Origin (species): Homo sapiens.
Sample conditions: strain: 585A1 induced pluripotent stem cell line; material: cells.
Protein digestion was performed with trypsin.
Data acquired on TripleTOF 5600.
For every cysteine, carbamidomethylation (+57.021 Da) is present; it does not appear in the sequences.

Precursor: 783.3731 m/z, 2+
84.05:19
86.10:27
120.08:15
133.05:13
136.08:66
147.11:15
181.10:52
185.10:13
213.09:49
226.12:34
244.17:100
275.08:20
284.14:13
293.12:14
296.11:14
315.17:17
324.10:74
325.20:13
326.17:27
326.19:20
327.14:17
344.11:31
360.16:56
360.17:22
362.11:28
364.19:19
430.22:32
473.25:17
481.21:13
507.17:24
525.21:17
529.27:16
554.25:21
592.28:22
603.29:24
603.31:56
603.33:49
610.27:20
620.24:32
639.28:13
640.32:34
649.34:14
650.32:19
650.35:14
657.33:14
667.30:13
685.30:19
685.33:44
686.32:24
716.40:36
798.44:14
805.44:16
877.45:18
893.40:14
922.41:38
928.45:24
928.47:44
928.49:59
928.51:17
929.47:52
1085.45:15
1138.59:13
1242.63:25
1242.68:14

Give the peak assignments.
{"86.10": "Imm-L/I", "120.08": "Imm-F", "136.08": "Imm-Y", "147.11": "y1", "244.17": "y2", "296.11": "a2", "315.17": "internal-NSL", "324.10": "b2", "360.16": "internal-PFD", "362.11": "internal-CNS", "473.25": "internal-DIPF", "507.17": "b4-H2O", "603.31": "y5", "620.24": "b5-H2O", "716.40": "y6", "928.47": "y8", "1242.63": "y11"}

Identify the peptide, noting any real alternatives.
YCNSLPDIPFDPK, very high, 99%

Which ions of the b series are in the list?
b2.

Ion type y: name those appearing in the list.
y1, y2, y5, y6, y8 and y11.

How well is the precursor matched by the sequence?
Using the theoretical m/z of 783.3689, one obtains an error of +5.4 ppm.